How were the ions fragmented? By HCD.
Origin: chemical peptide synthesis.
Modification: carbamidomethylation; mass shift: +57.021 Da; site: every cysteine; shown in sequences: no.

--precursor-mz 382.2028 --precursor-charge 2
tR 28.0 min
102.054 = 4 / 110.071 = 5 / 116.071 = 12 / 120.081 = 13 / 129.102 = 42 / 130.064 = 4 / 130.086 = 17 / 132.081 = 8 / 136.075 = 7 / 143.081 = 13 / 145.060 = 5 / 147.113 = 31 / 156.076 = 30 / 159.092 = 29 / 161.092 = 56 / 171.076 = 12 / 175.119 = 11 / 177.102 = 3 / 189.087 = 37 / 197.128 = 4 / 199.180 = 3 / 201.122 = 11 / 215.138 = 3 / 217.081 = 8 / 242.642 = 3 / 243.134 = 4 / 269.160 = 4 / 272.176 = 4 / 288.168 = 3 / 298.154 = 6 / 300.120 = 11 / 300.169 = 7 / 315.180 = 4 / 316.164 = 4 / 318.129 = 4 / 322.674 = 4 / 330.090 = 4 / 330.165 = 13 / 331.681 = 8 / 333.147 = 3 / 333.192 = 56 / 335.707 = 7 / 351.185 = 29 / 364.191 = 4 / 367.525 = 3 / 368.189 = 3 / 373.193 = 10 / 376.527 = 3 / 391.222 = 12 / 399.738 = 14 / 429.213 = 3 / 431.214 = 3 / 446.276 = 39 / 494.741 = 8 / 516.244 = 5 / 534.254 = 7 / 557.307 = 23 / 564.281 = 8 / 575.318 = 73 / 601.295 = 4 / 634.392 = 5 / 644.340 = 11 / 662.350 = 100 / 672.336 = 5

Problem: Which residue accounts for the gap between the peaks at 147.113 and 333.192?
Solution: It works out to 186.079, which fits tryptophan (W) (residue mass 186.079).

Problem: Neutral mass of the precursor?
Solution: 762.391 Da, from (m/z − 1.00728) × 2.

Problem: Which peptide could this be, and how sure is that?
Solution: TSELWK 98%

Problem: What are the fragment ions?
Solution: 102.054: imm. E | 129.102: y1-18 | 130.086: y1-17 | 147.113: y1 | 159.092: imm. W | 161.092: a2 | 171.076: b2-18 | 189.087: b2 | 215.138: int EL-28 | 217.081: int SE | 243.134: int EL | 272.176: int LW-28 | 300.120: b3-18 | 300.169: int LW | 315.180: y2-18 | 316.164: y2-17 | 318.129: b3 | 322.674: y5-18^2 | 330.165: int SEL | 331.681: y5^2 | 333.192: y2 | 373.193: precursor-18^2 | 429.213: int ELW | 431.214: b4 | 446.276: y3 | 516.244: int SELW | 557.307: y4-18 | 575.318: y4 | 644.340: y5-18 | 662.350: y5

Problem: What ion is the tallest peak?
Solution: It is y5 at m/z 662.350: the last 5 residues (SELWK), charge 1+.

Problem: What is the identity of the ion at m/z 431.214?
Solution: Ion: b4. m/z: 431.214. Corresponds to the first 4 residues (TSEL), charge 1+.